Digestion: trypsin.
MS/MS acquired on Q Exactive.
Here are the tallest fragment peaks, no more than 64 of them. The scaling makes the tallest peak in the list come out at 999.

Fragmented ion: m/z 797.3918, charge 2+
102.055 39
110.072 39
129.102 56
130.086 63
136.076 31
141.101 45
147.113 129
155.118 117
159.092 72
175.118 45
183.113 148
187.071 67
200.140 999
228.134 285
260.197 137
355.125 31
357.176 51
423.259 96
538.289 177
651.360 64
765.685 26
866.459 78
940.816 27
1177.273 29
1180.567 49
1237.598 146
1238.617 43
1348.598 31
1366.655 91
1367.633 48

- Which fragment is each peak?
  102.06: E immonium | 129.10: y1-18 | 130.09: y1-17 | 136.08: Y immonium | 147.11: y1 | 187.07: internal EG | 200.14: a2 | 228.13: b2 | 260.20: y2 | 357.18: b3 | 423.26: y3 | 538.29: y4 | 651.36: y5 | 866.46: y7 | 1180.57: y10 | 1237.60: y11 | 1366.66: y12

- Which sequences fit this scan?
  NIEGGEQSQLN(deam)YLK [0.98]

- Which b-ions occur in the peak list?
  b2 and b3.